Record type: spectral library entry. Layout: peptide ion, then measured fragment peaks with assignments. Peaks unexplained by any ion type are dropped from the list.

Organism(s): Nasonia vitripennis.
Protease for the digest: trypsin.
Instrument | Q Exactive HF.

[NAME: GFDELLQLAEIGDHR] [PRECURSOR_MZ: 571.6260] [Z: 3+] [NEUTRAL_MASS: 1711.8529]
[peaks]
- 120.081,1.00 = imm(F)
- 175.118,0.16 = y1
- 177.102,1.00 = a2
- 199.180,0.11 = internal-LL-CO
- 205.096,0.23 = b2
- 217.081,0.07 = internal-DE-CO
- 227.175,0.07 = internal-LL
- 242.149,0.17 = internal-LQ
- 243.133,0.05 = internal-EL
- 245.076,0.35 = internal-DE
- 312.177,0.51 = y2
- 320.123,0.13 = b3
- 355.234,0.08 = internal-LLQ
- 358.160,0.26 = internal-DEL
- 471.243,0.09 = internal-DELL
- 484.223,0.22 = y4
- 510.765,0.05 = y9-H2O^2
- 511.255,0.08 = y9-NH3^2
- 576.315,0.08 = y10^2
- 597.306,0.19 = y5
- 632.846,0.05 = y11^2
- 726.350,0.25 = y6
- 754.893,0.08 = y13^2
- 797.386,0.45 = y7
- 910.471,0.36 = y8
- 1021.503,0.06 = y9-NH3
- 1038.531,0.16 = y9
- 1151.606,0.05 = y10
P(correct): 99%

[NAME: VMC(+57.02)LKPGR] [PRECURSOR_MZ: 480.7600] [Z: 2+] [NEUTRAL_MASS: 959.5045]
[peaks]
- 70.066,0.46 = imm(P)
- 72.081,1.00 = imm(V)
- 84.081,0.32 = imm(K-NH3)
- 86.097,0.94 = imm(L/I)
- 104.053,0.17 = imm(M)
- 133.043,0.33 = imm(C(cam))
- 175.119,0.33 = y1
- 203.121,0.67 = a2
- 231.116,0.22 = b2
- 329.192,0.56 = y3
- 365.704,0.62 = y6^2
- 391.146,0.27 = b3
- 431.225,0.71 = y7^2
- 457.287,0.40 = y4
- 570.371,0.43 = y5
- 730.402,0.64 = y6
P(correct): 99%